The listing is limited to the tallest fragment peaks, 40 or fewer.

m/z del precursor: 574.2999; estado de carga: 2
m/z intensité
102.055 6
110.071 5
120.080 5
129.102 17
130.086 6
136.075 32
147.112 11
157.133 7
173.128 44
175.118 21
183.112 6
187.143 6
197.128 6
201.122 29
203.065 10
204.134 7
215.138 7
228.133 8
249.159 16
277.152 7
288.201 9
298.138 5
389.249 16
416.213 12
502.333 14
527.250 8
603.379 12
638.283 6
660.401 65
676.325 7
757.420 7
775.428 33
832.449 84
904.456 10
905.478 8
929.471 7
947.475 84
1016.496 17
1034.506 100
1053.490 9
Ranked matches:
  ISDGN[Deamidated]GTLTLR, probability 0.99
Error: -2.5 ppm | Explained intensity: 76% | Bond coverage: 10 of 10 | Observed mass: 1146.585 Da
Ion assignments: 1034.506 y10, 947.475 y9, 832.449 y8, 660.401 y6, 173.128 a2, 775.428 y7, 201.122 b2, 175.118 y1, 1016.496 y10-H2O, 389.249 y3, 502.333 y4, 603.379 y5, 203.065 internal-SD, 288.201 y2, 929.471 y9-H2O, 215.138 internal-TL, 757.420 y7-H2O, 197.128 internal-TL-H2O, 183.112 b2-H2O, 187.143 internal-TL-CO, 298.138 b3-H2O

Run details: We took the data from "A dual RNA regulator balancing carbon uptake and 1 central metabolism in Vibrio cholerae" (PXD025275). The biological source of the sample is Vibrio cholerae O1 biovar El Tor str. N16961. Sample conditions: material: cell lysate immunoprecipitate; genotype: wild type with SPA-tagged vcdP over-expression plasmid; treatment: anti-FLAG pull-down; medium: LB; time: mid-log phase. Proteolysis: trypsin. Acquired on Q Exactive Plus with HCD.